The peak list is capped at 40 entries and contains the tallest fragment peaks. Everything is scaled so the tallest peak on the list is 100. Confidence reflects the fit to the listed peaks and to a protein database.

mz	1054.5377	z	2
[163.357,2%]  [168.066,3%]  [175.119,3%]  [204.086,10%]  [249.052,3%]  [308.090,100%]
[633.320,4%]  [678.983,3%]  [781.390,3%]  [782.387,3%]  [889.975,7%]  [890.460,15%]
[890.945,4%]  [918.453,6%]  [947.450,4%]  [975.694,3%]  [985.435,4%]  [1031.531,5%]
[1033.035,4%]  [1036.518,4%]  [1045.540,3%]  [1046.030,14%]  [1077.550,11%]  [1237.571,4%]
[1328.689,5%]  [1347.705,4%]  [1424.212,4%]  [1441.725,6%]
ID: TLDLSHNHITTLEEESLR
ID confidence: 90%
Modified residues: none
Chemical formula: C89H146N26O33
Theoretical neutral mass: 2107.0546 Da
Share of listed intensity explained: 28%
Precursor neutral mass: 2107.061 Da
Peaks accounted for:
[163.357,2%][unassigned]  [168.066,3%][unassigned]  [175.119,3%][y1]  [204.086,10%][unassigned]  [249.052,3%][unassigned]  [308.090,100%][unassigned]
[633.320,4%][y5]  [678.983,3%][unassigned]  [781.390,3%][b7]  [782.387,3%][b7 13C]  [889.975,7%][unassigned]  [890.460,15%][unassigned]
[890.945,4%][unassigned]  [918.453,6%][b8]  [947.450,4%][y16++]  [975.694,3%][unassigned]  [985.435,4%][unassigned]  [1031.531,5%][b9]
[1033.035,4%][unassigned]  [1036.518,4%][unassigned]  [1045.540,3%][parent-H2O++]  [1046.030,14%][parent-NH3++]  [1077.550,11%][y9]  [1237.571,4%][unassigned]
[1328.689,5%][b12-H2O]  [1347.705,4%][unassigned]  [1424.212,4%][unassigned]  [1441.725,6%][y12]

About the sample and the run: The study identifies saliva proteins secreted by Ixodes scapularis nymph ticks, uninfected or infected with Borrelia burgdorferi, to find candidates linked to Lyme disease transmission. Saliva was collected non-invasively from unfed nymphs, from nymphs fed on rabbits every 12 h through 72 h, and from replete-fed nymphs. Each time point was analysed by LC-MS/MS in triplicate. Protein cleavage by trypsin. The mass spectrometer used for acquisition was Q Exactive.